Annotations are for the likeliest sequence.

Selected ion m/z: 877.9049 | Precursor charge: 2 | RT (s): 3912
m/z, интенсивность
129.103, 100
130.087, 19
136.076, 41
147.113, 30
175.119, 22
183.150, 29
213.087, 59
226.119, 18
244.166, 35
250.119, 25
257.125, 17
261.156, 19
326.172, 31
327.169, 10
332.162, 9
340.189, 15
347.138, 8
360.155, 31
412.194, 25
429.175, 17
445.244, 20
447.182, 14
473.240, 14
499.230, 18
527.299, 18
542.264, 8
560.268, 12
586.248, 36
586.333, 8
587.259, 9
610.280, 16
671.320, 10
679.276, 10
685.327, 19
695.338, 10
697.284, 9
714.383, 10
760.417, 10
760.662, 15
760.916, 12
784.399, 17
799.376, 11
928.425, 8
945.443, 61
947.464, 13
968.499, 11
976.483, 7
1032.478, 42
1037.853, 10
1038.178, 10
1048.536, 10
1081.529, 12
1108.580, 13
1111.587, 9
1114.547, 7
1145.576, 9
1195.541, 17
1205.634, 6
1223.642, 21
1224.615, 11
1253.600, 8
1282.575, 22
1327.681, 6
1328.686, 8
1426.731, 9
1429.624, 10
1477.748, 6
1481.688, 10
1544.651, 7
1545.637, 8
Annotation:
mz,ion
136.076,imm(Y)
183.150,a2
257.125,y2-18
326.172,b3
360.155,int(PDF)
412.194,y3
445.244,a4
473.240,b4
499.230,y4
542.264,b5-18
560.268,b5
671.320,int(PYVSSH)
685.327,y6
697.284,int(PDFSYS)
928.425,y8-17
945.443,y8
1032.478,y9
1195.541,y10
1282.575,y11
1429.624,y12
1544.651,y13
First choice: LPDFSYSPYVSSHQQ
Conf.: near certain, 99%
Mods: none
Monoisotopic mass: 1753.7948 Da
Precursor mass error: +0.3 ppm
Bonds covered: 9 of 14
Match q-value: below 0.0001
Organism: Mus musculus
Observed mass: 1753.795 Da
Residues whose order the peaks leave open: L1-P2, P8-Y9, V10-S11, H13-Q15

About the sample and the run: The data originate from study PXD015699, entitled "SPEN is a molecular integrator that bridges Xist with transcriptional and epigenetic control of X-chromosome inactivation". The material is from Mus musculus. Recorded for this sample: material: nuclear extract; extract: GFP-trap immunoprecipitate. Digestion was done with trypsin. MS/MS on Q Exactive HF-X, fragmentation by HCD.